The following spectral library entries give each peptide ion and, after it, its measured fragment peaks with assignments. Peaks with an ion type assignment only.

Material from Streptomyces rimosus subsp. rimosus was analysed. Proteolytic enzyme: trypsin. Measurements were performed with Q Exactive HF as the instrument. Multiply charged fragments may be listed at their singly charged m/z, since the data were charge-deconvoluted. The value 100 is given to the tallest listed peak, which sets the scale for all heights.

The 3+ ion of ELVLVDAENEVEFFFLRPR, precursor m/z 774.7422
175.119 4 y1
185.165 11 int(LV-CO)
187.072 2 int(DA)
201.087 1 int(AE)
201.123 1 int(EV-CO)
213.160 9 int(LV)
215.103 1 int(VD)
215.139 32 a2
225.124 5 b2-H2O
229.118 1 int(EV)
243.134 31 b2
244.094 2 int(EN)
272.173 7 y2
286.140 2 int(VDA)
316.114 2 int(DAE)
324.192 11 b3-H2O
328.187 3 int(LVD)
342.203 16 b3
399.225 1 int(LVDA)
411.248 2 y3-NH3
437.275 4 b4-H2O
455.288 3 b4
524.331 1 y4-NH3
671.397 4 y5-NH3
688.426 2 y5
818.466 4 y6-NH3
818.916 1 y13-NH3^2
835.500 2 y6
875.934 1 y14-H2O^2
965.543 4 y7-NH3
982.565 4 y7
1094.581 9 y8-NH3
1111.607 5 y8
1193.652 4 y9-NH3
1210.676 9 y9
1339.719 3 y10
1436.735 4 y11-NH3
1453.760 18 y11
1564.787 2 y12-H2O
1582.802 10 y12
1653.839 72 y13
1751.843 7 y14-NH3
1768.867 100 y14
1849.917 4 y15-H2O
1867.936 87 y15
1981.019 88 y16
2063.068 1 y17-NH3
2080.088 39 y17
Confidence: firm, 99%

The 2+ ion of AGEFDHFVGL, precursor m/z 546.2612
84.045 11 immonium E-H2O
86.097 100 immonium L/I
88.040 3 immonium D
101.072 14 a2
102.056 26 immonium E
110.072 32 immonium H
120.081 31 immonium F
129.066 23 b2
129.103 12 int(VG-CO)
132.102 29 y1
157.097 3 int(VG)
159.077 4 int(GE-CO)
171.113 6 y2-H2O
187.071 11 int(GE)
189.124 33 y2
253.094 6 int(DH)
285.136 11 int(HF)
400.163 17 int(FDH)
629.268 6 a6
657.263 15 b6
804.332 18 b7
875.412 4 a8
903.395 3 b8
960.422 3 b9
Confidence: firm, 98%

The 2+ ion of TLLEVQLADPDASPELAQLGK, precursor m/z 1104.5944
187.145 12 a2
197.129 8 b2-H2O
204.134 6 y2
215.140 24 b2
228.134 8 int(VQ)
242.150 7 int(QL)
243.134 18 int(LE)
313.187 7 int(QLA)
328.225 12 b3
339.167 6 int(EVQ-H2O)
342.203 10 int(LEV)
357.177 6 int(EVQ)
397.208 7 int(LADP)
439.258 8 b4-H2O
445.279 6 y4
457.269 26 b4
470.262 9 int(LEVQ)
516.318 14 y5
538.327 8 b5-H2O
539.288 5 int(PELAQ)
556.340 10 b5
629.401 6 y6
666.386 9 b6-H2O
684.404 8 b6
797.484 6 b7
855.499 36 y8
942.531 9 y9
1013.568 16 y10
1225.645 100 y12
1266.683 5 b12
1340.672 34 y13
1411.711 25 y14
1524.792 14 y15
1635.832 16 y16-NH3
1652.841 8 y16
Confidence: firm, 99%

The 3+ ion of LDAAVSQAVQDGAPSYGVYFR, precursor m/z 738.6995
175.120 25 y1
201.124 12 a2
226.120 7 int(GAP)
229.118 11 b2
242.150 8 int(AAV)
243.134 14 y3^2
300.155 15 b3
371.193 10 b4
485.255 8 y3
641.341 15 y5
756.397 7 b8
804.409 28 y6
891.433 27 y7
983.504 11 b10
988.492 100 y8
1359.637 14 y12
Confidence: firm, 98%

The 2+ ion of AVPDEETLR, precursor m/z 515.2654
185.093 3 int(PD-CO)
213.088 4 int(PD)
342.130 1 int(PDE)
389.251 2 y3
518.298 2 y4
647.337 11 y5
762.364 17 y6
841.411 4 y7-H2O
859.419 100 y7
1029.524 3 precursor
Confidence: firm, 99%

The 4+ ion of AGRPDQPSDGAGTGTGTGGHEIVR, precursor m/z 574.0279
158.093 5 y1-NH3
159.076 8 int(GT)
175.119 51 y1
185.092 6 int(PS)
252.109 10 int(GGH)
274.188 13 y2
285.167 9 b3
300.119 11 int(PSD)
387.272 6 y3
434.737 4 y8^2
463.251 5 y9^2
463.752 5 y9^2 iso1
497.249 52 b5
516.316 11 y4
592.807 6 y12^2
597.314 7 a6
625.307 100 b6
676.345 5 y15-H2O^2
710.399 4 y6
767.417 40 y7
868.468 10 y8
925.486 35 y9
981.436 5 b10
1026.544 27 y10
1065.554 10 y11-H2O
1083.561 42 y11
1223.618 19 y13-H2O
1241.632 24 y13
1369.689 9 y15
Confidence: firm, 99%